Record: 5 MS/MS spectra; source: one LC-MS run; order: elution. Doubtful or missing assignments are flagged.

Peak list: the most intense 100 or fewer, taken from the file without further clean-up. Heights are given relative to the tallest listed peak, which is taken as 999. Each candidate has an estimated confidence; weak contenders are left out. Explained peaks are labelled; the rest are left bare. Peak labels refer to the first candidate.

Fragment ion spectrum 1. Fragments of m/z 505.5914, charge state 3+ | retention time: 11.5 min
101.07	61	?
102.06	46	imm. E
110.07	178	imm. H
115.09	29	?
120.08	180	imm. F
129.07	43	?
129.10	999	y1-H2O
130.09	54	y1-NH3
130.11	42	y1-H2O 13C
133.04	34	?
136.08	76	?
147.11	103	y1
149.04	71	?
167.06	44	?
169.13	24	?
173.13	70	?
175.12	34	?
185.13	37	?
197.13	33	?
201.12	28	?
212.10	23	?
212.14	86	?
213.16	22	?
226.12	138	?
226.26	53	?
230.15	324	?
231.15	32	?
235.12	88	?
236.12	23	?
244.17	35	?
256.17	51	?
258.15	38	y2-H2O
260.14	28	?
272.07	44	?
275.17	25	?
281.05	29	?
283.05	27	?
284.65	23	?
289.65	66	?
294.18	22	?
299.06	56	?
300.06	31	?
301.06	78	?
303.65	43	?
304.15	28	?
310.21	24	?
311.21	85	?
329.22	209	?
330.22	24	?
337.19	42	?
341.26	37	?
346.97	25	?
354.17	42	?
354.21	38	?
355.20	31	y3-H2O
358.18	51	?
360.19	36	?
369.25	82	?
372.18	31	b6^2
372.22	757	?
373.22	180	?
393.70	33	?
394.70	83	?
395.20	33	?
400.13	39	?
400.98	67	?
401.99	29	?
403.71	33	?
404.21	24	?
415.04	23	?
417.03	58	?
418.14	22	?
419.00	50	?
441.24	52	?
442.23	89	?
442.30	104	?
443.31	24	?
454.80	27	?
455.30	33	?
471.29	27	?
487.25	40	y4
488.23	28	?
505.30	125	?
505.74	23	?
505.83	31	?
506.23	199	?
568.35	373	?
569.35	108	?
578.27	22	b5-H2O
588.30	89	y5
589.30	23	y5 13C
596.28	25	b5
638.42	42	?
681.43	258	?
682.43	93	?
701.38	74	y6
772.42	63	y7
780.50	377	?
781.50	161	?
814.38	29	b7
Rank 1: HKNSEFALTNPEK (75%)
Neutral mass: 1513.752 Da

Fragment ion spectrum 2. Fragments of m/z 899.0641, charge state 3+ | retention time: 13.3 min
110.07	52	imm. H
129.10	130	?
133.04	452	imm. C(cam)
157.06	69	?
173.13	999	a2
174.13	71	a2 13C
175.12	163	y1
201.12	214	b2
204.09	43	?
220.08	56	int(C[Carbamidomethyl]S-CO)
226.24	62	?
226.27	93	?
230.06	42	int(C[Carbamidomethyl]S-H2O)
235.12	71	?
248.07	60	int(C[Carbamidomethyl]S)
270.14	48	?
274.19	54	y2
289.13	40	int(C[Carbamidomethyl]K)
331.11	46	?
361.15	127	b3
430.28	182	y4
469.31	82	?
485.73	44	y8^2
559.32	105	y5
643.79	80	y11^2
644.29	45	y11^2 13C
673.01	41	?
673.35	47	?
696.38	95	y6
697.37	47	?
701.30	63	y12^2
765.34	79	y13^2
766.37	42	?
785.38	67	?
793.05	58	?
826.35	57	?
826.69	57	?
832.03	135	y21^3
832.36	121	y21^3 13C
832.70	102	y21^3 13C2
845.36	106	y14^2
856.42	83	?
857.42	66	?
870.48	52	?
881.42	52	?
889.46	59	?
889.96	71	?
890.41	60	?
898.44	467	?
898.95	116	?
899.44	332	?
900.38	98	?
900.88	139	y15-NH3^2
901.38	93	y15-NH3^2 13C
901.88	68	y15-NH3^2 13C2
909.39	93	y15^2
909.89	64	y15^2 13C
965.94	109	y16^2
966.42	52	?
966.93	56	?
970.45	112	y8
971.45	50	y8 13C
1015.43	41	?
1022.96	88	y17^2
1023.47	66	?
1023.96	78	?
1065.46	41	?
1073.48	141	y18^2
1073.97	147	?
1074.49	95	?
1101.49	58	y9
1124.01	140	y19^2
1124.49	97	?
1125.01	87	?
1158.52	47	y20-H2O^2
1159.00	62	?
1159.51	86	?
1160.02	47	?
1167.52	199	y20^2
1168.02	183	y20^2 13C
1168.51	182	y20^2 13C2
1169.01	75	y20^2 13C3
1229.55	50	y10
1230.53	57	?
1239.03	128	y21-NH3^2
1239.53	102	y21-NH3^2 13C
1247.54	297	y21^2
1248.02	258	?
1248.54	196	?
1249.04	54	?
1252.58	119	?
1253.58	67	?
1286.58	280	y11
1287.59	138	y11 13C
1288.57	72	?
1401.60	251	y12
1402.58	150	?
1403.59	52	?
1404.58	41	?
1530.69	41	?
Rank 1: SIC[Carbamidomethyl]STTNIQC[Carbamidomethyl]KN[Deamidated]GQMNC[Carbamidomethyl]HEGVVR as its M+1 isotope (90%)
Modifications: carbamidomethylation on C3, carbamidomethylation on C10, deamidation on N12 and carbamidomethylation on C17
Elemental formula: C105H176N36O39S4
Bond coverage: 19 of 22
Neutral mass: 2694.170 Da (M+1 peak)

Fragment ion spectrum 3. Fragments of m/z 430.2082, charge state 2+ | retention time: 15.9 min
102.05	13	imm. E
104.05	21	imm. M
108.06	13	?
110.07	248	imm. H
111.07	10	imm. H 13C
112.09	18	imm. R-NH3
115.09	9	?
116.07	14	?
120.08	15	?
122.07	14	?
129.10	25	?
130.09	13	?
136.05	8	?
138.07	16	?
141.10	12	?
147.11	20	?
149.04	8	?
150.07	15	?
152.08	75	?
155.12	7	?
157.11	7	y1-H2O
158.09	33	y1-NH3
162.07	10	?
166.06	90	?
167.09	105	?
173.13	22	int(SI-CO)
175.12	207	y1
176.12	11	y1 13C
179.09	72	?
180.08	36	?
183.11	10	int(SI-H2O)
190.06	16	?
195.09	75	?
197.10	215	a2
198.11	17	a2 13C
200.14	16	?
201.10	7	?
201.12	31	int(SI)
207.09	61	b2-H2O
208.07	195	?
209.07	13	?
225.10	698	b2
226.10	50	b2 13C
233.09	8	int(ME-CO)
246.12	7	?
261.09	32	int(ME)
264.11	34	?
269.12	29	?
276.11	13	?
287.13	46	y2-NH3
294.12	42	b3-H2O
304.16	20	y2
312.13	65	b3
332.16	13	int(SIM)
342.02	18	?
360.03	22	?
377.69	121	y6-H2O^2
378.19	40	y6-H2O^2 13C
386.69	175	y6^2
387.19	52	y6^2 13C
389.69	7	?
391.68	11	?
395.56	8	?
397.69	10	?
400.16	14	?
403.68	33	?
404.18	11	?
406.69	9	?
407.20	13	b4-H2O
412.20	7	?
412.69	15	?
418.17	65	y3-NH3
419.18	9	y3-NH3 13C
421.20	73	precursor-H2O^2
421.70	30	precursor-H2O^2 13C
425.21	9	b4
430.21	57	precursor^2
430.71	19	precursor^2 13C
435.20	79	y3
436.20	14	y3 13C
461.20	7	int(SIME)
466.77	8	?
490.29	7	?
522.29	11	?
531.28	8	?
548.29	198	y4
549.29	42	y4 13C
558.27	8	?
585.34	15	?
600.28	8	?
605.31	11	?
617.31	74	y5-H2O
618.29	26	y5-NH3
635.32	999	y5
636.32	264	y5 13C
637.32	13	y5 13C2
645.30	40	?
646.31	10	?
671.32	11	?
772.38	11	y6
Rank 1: SHSIMER (99%)
Modifications: none
Elemental formula: C34H58N12O12S
Bond coverage: 6 of 6
Neutral mass: 858.402 Da
Specificity: one end was not made by the enzyme

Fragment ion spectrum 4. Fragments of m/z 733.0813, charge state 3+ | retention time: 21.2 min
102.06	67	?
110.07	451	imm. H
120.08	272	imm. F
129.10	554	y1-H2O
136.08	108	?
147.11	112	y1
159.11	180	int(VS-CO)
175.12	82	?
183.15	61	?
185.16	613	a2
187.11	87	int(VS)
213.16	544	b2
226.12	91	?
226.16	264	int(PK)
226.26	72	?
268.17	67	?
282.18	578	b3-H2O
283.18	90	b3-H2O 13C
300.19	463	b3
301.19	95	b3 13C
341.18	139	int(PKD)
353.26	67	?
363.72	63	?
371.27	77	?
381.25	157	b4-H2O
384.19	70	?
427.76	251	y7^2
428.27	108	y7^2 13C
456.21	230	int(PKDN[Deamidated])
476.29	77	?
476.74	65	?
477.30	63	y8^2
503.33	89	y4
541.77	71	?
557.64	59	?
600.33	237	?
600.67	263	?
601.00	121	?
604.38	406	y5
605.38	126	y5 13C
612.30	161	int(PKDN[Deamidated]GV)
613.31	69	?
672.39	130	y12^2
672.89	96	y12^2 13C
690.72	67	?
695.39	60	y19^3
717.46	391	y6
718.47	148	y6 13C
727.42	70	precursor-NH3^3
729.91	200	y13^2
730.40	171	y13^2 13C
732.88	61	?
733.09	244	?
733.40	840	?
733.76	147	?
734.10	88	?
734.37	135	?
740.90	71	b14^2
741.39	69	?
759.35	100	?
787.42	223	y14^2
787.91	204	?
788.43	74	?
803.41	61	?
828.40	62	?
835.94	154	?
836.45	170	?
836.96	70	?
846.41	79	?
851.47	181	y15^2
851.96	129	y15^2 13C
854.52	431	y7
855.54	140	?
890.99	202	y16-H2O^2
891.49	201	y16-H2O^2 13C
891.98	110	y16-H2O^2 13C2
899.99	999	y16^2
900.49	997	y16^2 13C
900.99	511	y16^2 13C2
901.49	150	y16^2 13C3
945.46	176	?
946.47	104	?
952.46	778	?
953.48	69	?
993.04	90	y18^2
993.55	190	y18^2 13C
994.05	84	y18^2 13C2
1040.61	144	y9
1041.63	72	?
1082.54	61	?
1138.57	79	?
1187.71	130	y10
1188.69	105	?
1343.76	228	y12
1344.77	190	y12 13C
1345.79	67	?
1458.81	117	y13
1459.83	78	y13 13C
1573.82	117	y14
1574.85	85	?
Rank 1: IVSVPKDN[Deamidated]GVFSVHITSLRK (99%)
Modifications: deamidation on N8
Elemental formula: C99H165N27O29
Bond coverage: 16 of 19
Neutral mass: 2196.222 Da

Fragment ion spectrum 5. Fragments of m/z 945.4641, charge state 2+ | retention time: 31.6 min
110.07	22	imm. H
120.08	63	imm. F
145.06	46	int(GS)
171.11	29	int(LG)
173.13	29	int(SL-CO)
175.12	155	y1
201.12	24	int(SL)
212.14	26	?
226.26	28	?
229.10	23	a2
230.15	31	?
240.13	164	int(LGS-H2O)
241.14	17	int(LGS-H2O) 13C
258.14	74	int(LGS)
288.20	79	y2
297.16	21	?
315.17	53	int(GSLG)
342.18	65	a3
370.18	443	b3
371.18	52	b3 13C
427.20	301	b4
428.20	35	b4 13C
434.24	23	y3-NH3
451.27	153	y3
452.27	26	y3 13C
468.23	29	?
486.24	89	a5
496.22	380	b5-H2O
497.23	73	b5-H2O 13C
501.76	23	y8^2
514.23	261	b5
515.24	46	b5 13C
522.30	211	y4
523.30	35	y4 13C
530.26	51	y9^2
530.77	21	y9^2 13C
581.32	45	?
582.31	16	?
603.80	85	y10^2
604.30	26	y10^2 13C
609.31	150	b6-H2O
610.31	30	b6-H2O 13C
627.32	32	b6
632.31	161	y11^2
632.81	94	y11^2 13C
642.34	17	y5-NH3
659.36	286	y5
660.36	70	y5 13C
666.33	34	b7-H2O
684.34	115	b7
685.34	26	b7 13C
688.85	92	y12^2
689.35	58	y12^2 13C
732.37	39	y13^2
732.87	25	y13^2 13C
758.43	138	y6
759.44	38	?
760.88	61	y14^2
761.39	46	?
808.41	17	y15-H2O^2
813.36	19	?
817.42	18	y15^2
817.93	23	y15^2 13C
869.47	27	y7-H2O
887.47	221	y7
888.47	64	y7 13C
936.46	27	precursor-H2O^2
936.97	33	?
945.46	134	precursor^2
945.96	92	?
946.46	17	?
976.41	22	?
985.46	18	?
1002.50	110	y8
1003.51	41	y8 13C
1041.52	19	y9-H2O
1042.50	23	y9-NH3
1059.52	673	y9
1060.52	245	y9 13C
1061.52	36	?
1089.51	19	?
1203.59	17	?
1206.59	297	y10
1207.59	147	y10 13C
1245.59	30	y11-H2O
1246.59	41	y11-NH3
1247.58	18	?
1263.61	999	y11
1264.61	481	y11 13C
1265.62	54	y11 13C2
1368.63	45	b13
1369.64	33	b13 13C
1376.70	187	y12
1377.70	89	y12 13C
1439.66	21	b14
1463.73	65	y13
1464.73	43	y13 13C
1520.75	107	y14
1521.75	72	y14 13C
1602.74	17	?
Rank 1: C[Pyro-carbamidomethyl]LLGSLGFGDEVHAYLR (75%)
Neutral mass: 1888.914 Da

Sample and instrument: Enzyme: trypsin. Instrument for these spectra: Orbitrap Exploris 480.